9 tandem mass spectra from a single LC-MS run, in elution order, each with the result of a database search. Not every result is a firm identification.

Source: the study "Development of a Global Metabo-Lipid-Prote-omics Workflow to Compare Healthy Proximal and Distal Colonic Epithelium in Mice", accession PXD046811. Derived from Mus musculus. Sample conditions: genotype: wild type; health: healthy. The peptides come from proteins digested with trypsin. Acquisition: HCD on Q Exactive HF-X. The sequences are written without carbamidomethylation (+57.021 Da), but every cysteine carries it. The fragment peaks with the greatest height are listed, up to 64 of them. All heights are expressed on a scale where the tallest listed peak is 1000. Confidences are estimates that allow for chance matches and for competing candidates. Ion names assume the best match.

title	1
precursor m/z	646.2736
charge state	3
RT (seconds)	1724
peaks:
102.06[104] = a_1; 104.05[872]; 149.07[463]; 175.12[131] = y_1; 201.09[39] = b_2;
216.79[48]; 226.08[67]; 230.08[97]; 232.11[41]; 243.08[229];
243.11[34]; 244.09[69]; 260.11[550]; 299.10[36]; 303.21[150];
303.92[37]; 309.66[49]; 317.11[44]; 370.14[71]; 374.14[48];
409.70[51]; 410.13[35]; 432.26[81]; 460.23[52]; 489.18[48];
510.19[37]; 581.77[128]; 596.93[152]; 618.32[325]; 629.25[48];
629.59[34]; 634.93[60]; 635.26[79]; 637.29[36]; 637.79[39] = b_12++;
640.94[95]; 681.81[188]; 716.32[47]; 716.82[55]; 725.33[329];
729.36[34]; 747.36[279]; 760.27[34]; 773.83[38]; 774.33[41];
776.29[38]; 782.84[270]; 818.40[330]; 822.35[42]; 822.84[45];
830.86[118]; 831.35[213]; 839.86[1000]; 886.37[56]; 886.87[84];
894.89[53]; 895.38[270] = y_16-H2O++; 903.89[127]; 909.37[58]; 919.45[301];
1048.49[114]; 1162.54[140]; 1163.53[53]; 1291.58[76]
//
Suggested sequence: EANQGTEDTKAEDDEER
Reliability: 0.60
Precursor neutral mass: 1935.799 Da
Apparently also in the isolation window: MQNDSAENETAEGEEKR (3+), giving 260.11 b_2, 303.21 y_2, 432.26 y_3, 489.18 b_4, 618.32 y_5, 747.36 y_6, 776.29 b_7, 818.40 y_7, 919.45 y_8, 1048.49 y_9, 1162.54 y_10, 1291.58 y_11

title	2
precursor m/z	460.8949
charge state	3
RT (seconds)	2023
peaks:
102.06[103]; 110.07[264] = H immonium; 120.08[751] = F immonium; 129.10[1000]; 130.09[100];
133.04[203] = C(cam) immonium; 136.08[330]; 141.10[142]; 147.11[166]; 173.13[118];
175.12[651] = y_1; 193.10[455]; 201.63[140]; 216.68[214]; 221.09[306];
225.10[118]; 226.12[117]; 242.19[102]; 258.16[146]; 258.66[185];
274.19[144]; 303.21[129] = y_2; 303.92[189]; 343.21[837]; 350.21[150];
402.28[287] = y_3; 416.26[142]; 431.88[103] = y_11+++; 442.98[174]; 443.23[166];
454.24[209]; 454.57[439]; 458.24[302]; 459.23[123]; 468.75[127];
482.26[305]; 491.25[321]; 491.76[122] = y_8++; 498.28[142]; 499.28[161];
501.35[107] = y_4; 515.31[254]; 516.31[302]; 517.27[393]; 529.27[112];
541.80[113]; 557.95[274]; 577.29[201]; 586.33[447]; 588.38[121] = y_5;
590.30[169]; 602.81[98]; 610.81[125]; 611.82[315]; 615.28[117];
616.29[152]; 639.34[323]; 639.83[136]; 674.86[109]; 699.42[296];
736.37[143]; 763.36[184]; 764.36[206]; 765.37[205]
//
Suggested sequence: SSSHSFCSVVKR
Reliability: 0.99
PTMs: only the fixed ones; Bonds covered: 7 of 11; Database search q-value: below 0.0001; Species: Mus musculus; Precursor neutral mass: 1379.663 Da

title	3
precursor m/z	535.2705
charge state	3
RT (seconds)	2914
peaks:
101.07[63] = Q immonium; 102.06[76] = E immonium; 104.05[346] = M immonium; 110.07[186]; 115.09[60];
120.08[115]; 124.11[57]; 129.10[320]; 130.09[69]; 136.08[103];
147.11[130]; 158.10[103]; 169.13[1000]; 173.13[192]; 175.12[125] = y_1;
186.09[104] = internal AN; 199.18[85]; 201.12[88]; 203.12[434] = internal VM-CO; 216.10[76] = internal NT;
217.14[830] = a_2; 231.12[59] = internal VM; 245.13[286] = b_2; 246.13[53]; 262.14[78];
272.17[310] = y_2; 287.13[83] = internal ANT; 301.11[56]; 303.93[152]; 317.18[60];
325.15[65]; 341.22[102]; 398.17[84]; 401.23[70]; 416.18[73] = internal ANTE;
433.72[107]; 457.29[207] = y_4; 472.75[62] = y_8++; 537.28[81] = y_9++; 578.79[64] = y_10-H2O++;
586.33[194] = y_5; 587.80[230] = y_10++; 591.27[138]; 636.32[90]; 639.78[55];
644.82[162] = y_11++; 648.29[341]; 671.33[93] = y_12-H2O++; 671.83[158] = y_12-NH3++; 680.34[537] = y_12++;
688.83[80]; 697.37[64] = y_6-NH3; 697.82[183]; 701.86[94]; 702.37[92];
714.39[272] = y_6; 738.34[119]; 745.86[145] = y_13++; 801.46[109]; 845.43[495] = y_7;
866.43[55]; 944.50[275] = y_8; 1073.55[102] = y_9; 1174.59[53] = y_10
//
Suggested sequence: LMANTEVMQEGKPR
Reliability: 0.99
PTMs: none; Bonds covered: 12 of 13; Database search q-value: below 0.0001; Species: Mus musculus; Precursor neutral mass: 1602.790 Da

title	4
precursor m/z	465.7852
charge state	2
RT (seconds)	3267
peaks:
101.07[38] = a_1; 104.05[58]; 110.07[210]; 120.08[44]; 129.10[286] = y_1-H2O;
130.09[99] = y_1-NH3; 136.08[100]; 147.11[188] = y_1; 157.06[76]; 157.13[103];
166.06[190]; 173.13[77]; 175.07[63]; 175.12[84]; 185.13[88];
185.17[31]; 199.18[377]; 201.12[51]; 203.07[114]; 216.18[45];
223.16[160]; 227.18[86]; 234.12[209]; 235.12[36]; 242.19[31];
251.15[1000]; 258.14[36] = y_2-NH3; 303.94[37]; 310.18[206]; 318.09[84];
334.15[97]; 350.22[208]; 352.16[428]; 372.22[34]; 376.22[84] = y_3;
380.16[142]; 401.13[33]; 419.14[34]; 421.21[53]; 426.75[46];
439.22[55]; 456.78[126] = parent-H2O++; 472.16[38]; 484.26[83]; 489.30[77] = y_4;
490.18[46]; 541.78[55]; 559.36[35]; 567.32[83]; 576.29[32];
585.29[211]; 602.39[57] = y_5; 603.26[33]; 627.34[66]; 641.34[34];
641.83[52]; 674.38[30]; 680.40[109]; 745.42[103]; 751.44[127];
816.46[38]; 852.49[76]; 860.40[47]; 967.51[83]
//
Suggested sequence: QSLLLTQK
Reliability: 0.90
PTMs: none; Bonds covered: 4 of 7; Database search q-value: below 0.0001; Precursor neutral mass: 929.556 Da
Apparently also in the isolation window: ILSDDTALKEYK (3+), giving 227.18 b_2, 310.18 y_2, 439.22 y_3, 567.32 y_4, 680.40 y_5, 751.44 y_6, 852.49 y_7, 967.51 y_8

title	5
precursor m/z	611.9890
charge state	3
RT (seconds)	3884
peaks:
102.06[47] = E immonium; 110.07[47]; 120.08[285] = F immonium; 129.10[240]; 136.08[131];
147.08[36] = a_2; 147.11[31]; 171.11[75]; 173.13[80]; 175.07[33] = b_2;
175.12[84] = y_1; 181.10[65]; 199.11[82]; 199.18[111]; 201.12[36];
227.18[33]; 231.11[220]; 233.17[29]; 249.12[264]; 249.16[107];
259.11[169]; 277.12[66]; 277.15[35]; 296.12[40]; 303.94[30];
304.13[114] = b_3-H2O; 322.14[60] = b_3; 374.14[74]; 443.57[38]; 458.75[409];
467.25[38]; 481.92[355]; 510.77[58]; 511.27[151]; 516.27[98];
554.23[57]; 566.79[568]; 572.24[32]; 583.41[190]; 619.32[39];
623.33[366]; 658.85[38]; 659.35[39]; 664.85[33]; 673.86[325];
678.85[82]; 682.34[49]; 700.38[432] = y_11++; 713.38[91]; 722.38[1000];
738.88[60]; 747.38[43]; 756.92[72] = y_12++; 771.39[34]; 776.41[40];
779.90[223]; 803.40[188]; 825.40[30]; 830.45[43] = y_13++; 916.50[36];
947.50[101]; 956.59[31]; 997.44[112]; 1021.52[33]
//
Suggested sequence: SSFLPEEEKKELLER
Reliability: 0.90
PTMs: none; Bonds covered: 4 of 14; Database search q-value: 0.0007; Species: Mus musculus; Precursor neutral mass: 1832.945 Da

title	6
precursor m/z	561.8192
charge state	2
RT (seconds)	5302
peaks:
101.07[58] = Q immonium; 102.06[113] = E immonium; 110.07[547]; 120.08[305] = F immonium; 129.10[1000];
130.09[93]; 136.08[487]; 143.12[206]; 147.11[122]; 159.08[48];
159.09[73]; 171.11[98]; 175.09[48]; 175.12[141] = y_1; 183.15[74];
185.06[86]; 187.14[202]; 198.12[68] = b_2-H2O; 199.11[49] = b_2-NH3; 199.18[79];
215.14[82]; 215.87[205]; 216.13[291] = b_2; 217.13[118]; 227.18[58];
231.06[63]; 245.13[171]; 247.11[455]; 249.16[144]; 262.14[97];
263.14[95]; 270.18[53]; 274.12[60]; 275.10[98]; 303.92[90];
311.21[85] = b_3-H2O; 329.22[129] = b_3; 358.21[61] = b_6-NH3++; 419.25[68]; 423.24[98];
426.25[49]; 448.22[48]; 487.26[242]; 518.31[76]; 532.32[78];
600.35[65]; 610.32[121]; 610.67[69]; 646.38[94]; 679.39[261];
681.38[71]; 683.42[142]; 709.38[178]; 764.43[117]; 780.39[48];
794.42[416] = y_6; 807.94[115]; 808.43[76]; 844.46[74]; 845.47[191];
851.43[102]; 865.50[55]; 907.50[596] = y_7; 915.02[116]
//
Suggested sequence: KSIFQKSER
Reliability: 0.90
PTMs: none; Bonds covered: 3 of 8; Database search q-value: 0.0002; Species: Mus musculus; Precursor neutral mass: 1121.624 Da

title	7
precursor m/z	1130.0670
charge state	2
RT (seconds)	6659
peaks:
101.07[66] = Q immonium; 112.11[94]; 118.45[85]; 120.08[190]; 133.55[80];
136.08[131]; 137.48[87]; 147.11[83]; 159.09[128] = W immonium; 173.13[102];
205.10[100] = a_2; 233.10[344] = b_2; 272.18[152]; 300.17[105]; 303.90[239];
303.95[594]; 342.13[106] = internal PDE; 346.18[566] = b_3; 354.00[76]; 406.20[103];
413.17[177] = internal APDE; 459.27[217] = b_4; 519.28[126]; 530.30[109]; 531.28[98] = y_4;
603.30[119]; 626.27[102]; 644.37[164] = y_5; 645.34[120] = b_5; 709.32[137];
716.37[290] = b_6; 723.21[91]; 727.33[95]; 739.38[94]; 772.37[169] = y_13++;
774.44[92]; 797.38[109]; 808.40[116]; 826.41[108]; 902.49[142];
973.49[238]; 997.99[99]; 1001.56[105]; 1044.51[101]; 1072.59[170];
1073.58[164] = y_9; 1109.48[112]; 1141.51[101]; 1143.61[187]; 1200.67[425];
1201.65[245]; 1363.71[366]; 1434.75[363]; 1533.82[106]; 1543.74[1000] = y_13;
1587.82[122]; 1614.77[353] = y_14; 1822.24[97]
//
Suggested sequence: TMILWAPDEESGVWLEQVR
Reliability: 0.90
PTMs: none; Bonds covered: 8 of 18; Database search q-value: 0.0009; Species: Mus musculus; Precursor neutral mass: 2258.119 Da

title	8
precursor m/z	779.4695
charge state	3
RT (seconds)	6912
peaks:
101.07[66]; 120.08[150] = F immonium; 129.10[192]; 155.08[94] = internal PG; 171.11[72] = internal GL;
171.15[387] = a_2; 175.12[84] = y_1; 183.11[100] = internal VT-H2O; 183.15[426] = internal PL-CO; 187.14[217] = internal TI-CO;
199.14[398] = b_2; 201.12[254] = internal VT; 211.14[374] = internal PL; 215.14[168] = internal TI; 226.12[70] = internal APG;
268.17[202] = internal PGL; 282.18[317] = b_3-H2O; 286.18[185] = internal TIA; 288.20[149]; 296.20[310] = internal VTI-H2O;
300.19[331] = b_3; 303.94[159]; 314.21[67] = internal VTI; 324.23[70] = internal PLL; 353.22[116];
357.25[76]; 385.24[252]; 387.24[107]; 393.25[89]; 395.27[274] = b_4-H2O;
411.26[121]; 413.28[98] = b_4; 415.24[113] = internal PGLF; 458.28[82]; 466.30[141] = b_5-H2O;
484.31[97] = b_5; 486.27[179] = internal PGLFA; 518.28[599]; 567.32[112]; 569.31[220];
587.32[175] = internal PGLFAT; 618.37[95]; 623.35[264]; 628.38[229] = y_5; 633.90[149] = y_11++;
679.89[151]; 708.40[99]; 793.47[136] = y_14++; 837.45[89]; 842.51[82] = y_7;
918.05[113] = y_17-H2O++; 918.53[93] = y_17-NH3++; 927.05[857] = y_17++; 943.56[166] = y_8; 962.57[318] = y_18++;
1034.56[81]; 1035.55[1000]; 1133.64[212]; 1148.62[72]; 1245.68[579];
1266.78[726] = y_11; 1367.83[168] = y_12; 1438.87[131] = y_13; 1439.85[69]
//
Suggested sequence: VVTIAPGLFATPLLTTLPEKVR
Reliability: 0.99
PTMs: none; Bonds covered: 12 of 21; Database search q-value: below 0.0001; Species: Mus musculus; Precursor neutral mass: 2335.387 Da

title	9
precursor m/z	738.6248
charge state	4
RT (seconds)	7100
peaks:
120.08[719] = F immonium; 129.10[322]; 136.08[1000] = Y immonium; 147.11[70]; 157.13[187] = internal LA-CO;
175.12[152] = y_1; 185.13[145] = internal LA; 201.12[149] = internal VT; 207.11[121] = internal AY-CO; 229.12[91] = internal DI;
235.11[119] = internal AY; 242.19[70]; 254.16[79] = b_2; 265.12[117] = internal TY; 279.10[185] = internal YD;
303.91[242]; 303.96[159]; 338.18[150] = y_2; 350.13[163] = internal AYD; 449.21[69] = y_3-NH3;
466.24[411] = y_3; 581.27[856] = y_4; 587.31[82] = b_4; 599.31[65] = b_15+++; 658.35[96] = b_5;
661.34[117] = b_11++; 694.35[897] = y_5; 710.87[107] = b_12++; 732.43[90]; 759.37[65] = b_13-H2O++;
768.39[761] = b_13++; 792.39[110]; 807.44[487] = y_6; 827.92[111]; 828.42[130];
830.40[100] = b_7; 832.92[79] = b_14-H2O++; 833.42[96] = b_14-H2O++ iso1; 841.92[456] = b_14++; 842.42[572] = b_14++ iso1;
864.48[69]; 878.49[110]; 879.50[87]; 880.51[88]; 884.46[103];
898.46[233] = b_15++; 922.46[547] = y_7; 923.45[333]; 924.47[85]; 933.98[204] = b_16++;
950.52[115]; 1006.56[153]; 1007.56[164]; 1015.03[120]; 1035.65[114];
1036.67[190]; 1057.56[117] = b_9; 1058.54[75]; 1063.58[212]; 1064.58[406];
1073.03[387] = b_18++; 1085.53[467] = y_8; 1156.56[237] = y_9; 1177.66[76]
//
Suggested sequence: RPWFAGDKVTYVDFLAYDILDQYR
Reliability: 0.99
PTMs: none; Bonds covered: 18 of 23; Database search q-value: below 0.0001; Precursor neutral mass: 2950.470 Da